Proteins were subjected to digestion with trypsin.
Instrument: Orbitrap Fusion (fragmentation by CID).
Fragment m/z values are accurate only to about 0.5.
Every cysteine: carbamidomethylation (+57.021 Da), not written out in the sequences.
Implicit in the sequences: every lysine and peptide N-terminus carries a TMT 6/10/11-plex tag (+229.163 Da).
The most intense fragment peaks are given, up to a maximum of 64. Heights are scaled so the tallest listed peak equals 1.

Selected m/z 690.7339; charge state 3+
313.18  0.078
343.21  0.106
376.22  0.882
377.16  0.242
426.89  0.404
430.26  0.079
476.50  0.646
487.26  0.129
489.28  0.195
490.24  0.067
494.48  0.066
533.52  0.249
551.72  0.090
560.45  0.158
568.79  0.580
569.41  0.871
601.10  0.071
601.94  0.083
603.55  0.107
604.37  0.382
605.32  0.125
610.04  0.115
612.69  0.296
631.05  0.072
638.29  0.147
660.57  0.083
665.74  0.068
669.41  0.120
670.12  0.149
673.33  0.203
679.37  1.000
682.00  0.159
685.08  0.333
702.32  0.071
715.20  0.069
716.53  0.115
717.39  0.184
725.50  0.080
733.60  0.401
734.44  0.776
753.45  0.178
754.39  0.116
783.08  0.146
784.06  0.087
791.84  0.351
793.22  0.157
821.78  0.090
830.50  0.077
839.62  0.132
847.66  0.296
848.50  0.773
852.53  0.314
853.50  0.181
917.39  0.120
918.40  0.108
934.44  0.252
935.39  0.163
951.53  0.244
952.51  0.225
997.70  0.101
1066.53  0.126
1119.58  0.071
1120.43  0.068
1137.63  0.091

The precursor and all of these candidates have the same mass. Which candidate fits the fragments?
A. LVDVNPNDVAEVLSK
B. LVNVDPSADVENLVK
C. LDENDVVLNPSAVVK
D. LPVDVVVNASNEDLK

Select D (LPVDVVVNASNEDLK). b and y ions matched: 3 for A, 4 for B, 3 for C and 13 for D.

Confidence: near certain, 99%
Matched peaks: 343.21 b1, 376.22 y1, 377.16 y1 iso1, 426.89 b6^2+, 476.50 b7^2+, 489.28 y2, 490.24 y2 iso1, 494.48 y7-18^2+, 533.52 b8^2+, 560.45 y8^2+, 568.79 b9^2+, 603.55 b10-18^2+, 604.37 y3, 605.32 y3 iso1, 610.04 y9^2+, 612.69 b10^2+, 660.57 b11-18^2+, 669.41 b11^2+, 685.08 prec-18^3+, 733.60 y4, 753.45 b5, 791.84 b13^2+, 830.50 y5-17, 852.53 b6, 853.50 b6 iso1, 917.39 y6-17, 934.44 y6, 935.39 y6 iso1, 951.53 b7, 1119.58 y8